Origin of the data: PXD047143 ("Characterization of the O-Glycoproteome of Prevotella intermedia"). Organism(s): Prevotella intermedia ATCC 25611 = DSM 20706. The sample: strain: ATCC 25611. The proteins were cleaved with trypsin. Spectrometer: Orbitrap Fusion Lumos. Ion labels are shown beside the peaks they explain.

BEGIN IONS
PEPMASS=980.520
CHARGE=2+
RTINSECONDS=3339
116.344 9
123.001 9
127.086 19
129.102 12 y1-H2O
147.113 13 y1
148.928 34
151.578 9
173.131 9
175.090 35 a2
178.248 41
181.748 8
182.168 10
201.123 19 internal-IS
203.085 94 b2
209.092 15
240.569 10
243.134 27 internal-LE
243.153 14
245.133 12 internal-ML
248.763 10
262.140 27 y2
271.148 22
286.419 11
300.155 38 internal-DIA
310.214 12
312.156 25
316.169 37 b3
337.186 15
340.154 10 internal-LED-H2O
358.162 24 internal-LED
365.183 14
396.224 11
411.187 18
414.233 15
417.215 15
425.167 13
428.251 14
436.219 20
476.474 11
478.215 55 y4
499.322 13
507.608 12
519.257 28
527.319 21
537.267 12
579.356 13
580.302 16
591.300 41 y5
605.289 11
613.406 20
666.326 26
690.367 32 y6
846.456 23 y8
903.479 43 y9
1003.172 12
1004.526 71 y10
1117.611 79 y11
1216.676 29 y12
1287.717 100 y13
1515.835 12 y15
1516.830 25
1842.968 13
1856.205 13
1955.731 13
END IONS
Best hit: AMLEDIAVLTGGVVISEDK
How sure: confident, 99%
Other candidates: n/a
Chemical formula: C85H146N20O30S; Calculated monoisotopic mass: 1959.0234 Da; Stretches of unproven order: A1-M2, D5-I6, G12-V13, S16-E17